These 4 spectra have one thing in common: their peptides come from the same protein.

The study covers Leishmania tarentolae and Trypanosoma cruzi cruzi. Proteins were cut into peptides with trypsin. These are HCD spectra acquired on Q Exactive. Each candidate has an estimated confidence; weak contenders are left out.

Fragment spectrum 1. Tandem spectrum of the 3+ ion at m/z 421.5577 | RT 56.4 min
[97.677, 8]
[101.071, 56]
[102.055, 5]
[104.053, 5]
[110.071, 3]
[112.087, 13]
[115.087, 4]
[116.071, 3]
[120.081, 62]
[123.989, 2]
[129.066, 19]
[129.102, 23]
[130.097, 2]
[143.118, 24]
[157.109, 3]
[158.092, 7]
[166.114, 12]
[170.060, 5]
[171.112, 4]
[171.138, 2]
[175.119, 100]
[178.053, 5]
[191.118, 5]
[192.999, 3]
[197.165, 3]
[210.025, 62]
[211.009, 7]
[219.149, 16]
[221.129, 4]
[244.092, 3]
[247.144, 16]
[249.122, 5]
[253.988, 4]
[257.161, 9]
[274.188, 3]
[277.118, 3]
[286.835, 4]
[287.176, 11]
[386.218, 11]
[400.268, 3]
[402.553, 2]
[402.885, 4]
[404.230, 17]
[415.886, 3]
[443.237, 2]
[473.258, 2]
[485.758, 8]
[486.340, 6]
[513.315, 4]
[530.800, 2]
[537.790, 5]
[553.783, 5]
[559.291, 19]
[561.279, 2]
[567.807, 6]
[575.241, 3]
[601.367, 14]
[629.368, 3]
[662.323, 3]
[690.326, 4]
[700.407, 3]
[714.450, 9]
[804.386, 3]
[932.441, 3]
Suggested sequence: GAFERELERR (almost certain)
Matched peaks: a2+ (101.07); imm(E) (102.06); imm(R-NH3) (112.09); imm(F) (120.08); b2+ (129.07); y1-H2O+ (157.11); y1-NH3+ (158.09); y2++ (166.11); y1+ (175.12); int(FE-CO) (249.12); int(FE) (277.12); y4++ (287.18); y9+++ (402.55); prec-NH3+++ (415.89); y3-NH3+ (443.24); y7-NH3++ (485.76); y8-NH3++ (559.29); b5+ (561.28); y8++ (567.81); a6+ (662.32); b6+ (690.33); b8+ (932.44)

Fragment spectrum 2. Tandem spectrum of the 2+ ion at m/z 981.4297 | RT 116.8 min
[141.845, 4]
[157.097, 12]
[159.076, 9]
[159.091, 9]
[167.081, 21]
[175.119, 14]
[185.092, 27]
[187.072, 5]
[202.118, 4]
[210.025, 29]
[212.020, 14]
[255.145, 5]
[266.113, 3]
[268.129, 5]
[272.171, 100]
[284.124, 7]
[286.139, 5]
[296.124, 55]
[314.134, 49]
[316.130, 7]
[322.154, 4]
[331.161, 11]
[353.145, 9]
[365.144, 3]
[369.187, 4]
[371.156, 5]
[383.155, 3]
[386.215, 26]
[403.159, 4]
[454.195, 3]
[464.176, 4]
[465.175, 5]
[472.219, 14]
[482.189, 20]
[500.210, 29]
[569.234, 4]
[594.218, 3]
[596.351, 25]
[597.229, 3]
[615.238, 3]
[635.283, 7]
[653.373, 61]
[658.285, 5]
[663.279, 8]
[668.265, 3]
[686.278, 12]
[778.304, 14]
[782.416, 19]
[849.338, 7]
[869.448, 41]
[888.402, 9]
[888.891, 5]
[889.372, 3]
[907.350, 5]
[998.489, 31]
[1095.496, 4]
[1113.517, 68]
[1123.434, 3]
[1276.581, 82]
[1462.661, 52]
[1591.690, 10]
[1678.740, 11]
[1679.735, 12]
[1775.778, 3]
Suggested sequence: DAPSEWYDESEGPLNPR (almost certain)
Matched peaks: int(PS-CO) (157.10); a2+ (159.08); imm(W) (159.09); int(PS-H2O) (167.08); y1+ (175.12); int(PS) (185.09); b2+ (187.07); y2-NH3+ (255.15); b3-H2O+ (266.11); y2+ (272.17); b3+ (284.12); int(PSE-H2O) (296.12); int(PSE) (314.13); int(EW) (316.13); b4-H2O+ (353.15); y3-NH3+ (369.19); b4+ (371.16); y3+ (386.22); int(SEW) (403.16); int(WYD) (465.18); b5-H2O+ (482.19); int(EWYD) (594.22); y5+ (596.35); y6+ (653.37); a6+ (658.29); int(PSEWY) (663.28); b6-H2O+ (668.27); b6+ (686.28); int(PSEWYD) (778.30); y7+ (782.42); b7+ (849.34); y8+ (869.45); y15++ (888.40); y9+ (998.49); y10+ (1113.52); y11+ (1276.58); y12+ (1462.66); y13+ (1591.69); y14+ (1678.74); y14+ isotope (1679.74); y15+ (1775.78)

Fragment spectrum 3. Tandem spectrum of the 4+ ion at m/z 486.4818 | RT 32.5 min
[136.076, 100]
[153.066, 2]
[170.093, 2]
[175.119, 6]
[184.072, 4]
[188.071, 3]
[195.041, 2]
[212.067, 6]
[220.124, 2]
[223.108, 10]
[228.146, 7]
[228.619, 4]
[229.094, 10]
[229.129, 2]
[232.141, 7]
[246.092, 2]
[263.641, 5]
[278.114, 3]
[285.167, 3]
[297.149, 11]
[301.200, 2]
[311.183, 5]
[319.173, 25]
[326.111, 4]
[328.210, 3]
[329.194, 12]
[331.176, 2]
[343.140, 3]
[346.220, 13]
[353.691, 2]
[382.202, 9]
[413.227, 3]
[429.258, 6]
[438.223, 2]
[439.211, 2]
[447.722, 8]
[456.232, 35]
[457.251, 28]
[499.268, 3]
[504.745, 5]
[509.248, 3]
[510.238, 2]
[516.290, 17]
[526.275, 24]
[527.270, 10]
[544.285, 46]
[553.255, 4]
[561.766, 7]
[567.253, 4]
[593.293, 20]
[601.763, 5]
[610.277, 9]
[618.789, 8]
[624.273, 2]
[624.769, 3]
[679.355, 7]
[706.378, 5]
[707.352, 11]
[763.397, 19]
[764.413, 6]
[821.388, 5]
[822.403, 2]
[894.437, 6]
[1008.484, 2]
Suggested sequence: RATQSYNNNMGLHHSGR (almost certain)
Matched peaks: imm(Y) (136.08); y1+ (175.12); b4-H2O++ (220.12); b2+ (228.15); y4++ (228.62); int(NN) (229.09); b4++ (229.13); y2+ (232.14); int(NM) (246.09); b5-H2O++ (263.64); int(YN) (278.11); y5++ (297.15); a3+ (301.20); b3-H2O+ (311.18); y3+ (319.17); b3+ (329.19); y6++ (353.69); y7++ (382.20); a4+ (429.26); y4-H2O+ (438.22); int(MGLH) (439.21); y8++ (447.72); y4+ (456.23); b4+ (457.25); y9++ (504.75); a5+ (516.29); b5-H2O+ (526.28); b5+ (544.29); y10-NH3++ (553.26); y10++ (561.77); y5+ (593.29); y11++ (618.79); a6+ (679.36); y6+ (706.38); b6+ (707.35); y7+ (763.40); b7+ (821.39); y8+ (894.44); y9+ (1008.48)

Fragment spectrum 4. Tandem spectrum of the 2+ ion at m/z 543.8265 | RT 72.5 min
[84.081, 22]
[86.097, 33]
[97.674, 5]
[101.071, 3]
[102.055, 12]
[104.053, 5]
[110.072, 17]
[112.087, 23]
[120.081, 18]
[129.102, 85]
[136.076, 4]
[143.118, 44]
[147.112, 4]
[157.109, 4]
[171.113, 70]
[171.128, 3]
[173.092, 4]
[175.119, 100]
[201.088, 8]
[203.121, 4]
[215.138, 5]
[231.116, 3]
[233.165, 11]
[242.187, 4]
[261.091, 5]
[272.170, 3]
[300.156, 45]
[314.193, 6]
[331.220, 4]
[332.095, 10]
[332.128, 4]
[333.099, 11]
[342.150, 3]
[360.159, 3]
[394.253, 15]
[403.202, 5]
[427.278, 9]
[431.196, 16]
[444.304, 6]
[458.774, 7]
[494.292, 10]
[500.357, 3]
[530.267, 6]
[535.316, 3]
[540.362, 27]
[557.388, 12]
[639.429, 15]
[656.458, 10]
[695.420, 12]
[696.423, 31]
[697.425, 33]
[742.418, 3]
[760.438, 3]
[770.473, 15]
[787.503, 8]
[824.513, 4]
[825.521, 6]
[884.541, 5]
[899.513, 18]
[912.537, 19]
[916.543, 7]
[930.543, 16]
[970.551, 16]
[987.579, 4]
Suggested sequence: VAEMVLLRR (almost certain)
Matched peaks: imm(L/I) (86.10); imm(E) (102.06); imm(M) (104.05); imm(R-NH3) (112.09); a2+ (143.12); y1-H2O+ (157.11); b2+ (171.11); int(AE-CO) (173.09); y1+ (175.12); int(AE) (201.09); int(MV-CO) (203.12); int(MV) (231.12); int(EM) (261.09); b3+ (300.16); y2-NH3+ (314.19); y2+ (331.22); int(AEM) (332.13); int(EMV-H2O) (342.15); int(EMV) (360.16); y6++ (394.25); a4+ (403.20); y3-NH3+ (427.28); b4+ (431.20); y3+ (444.30); y7++ (458.77); y8++ (494.29); b5+ (530.27); prec-NH3++ (535.32); y4-NH3+ (540.36); y4+ (557.39); y5-NH3+ (639.43); y5+ (656.46); y6-NH3+ (770.47); y6+ (787.50); a8+ (884.54); y7-NH3+ (899.51); b8+ (912.54); y7+ (916.54); y8-NH3+ (970.55); y8+ (987.58)

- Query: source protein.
  Uncharacterized protein (LtaPh_3301000, A0A640KPW1, Leishmania tarentolae).

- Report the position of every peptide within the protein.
  RATQSYNNNMGLHHSGR (66-82), GAFERELERR (83-92), VAEMVLLRR (110-118), DAPSEWYDESEGPLNPR (139-155).

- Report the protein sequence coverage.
  29% of the sequence (53 out of 180 residues).